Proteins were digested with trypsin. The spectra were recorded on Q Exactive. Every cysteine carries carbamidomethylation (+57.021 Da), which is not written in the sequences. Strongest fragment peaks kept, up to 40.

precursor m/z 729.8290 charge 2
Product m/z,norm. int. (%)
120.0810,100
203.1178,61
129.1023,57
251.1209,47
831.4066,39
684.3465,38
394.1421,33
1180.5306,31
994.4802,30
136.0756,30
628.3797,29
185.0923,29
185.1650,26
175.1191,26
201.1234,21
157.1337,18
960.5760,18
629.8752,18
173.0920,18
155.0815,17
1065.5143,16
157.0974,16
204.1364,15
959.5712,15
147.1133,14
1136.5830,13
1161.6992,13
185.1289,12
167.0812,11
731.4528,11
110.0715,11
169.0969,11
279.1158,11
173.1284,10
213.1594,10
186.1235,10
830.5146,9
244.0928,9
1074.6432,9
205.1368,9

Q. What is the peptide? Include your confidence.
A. FMDAYFGTFFGR - 0.99

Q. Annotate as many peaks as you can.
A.
* 175.1191 = y1
* 684.3465 = y6
* 831.4066 = y7
* 994.4802 = y8
* 1065.5143 = y9
* 1180.5306 = y10
* 279.1158 = b2
* 394.1421 = b3
* 251.1209 = a2
* 120.0810 = imm F
* 136.0756 = imm Y

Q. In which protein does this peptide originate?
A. TIGR02265 family protein (MXAN_4577, Q1D3M8), residues 81 to 92.

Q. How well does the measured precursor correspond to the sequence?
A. Error in ppm: -0.2 (calculated m/z 729.8292).